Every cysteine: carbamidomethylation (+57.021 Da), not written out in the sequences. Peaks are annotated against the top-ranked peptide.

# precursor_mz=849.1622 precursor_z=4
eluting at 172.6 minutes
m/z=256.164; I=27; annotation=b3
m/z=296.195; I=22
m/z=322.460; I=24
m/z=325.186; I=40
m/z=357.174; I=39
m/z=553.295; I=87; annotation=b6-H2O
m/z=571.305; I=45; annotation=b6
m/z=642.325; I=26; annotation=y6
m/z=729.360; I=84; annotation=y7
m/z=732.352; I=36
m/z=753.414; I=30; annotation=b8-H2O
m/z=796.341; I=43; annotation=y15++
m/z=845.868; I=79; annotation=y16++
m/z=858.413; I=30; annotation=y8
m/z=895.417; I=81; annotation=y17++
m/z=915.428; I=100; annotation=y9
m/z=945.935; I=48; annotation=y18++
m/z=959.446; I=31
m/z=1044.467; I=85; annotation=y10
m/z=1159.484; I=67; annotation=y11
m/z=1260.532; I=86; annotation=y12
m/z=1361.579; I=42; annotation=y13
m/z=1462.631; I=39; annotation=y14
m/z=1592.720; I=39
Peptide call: GVVESVVTIEDDFITVVQ(deam)TTTDEGESGSHSVR - very likely, 90%
Modified residues: deamidation on Q18; Formula: C143H229N37O58; Precursor mass error: +2.6 ppm; Taxon: Mus musculus; Measured neutral mass: 3392.620 Da

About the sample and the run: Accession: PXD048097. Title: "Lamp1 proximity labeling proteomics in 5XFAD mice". The biological source of the sample is Mus musculus. Experimental condition: treatment: proximity labeling with Lamp1 bait. Proteolysis was carried out with trypsin. Run on Q Exactive, fragmented with HCD.